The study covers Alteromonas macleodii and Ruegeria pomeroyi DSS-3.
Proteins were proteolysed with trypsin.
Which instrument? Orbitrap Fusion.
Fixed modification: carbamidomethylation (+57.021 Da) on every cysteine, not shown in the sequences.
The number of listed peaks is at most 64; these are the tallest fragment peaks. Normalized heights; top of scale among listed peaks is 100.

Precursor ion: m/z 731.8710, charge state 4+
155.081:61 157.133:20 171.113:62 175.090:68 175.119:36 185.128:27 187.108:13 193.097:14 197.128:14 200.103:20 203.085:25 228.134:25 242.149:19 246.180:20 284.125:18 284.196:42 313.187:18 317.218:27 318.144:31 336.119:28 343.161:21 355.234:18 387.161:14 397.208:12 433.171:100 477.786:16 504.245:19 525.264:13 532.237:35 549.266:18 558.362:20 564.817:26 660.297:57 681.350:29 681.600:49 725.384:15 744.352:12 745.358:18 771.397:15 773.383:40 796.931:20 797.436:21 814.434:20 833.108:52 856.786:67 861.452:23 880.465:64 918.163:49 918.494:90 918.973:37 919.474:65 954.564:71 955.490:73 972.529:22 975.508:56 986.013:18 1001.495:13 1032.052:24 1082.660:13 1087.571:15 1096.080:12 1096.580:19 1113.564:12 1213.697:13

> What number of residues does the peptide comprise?
28 residues in total.

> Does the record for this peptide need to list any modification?
No reportable modification.

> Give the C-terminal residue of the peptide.
The residue is lysine (K).

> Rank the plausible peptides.
1. AMPGYDVQILDEGGHQMKPGELGAIAVK - 0.99

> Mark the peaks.
ion	m/z
a2	175.09
b2	203.09
LGA internal	242.15
y2	246.18
PGE internal	284.13
IAV internal	284.20
GAIA internal	313.19
y3	317.22
PGY internal	318.14
GYD internal	336.12
DVQ internal	343.16
QIL internal	355.23
PGEL internal	397.21
PGYD internal	433.17
y10^2	477.79
PGELGA internal	525.26
PGYDV internal	532.24
y6	558.36
PGYDVQ internal	660.30
y26^4	681.35
y26^4 isotope	681.60
y16^2	796.93
y16^2 isotope	797.44
y17^2	861.45
y18^2	918.97
y18^2 isotope	919.47
y10	954.56
y19^2	975.51
y20^2	1032.05
y11	1082.66
y21-NH3^2	1087.57
y21^2	1096.08
y21^2 isotope	1096.58
y12	1213.70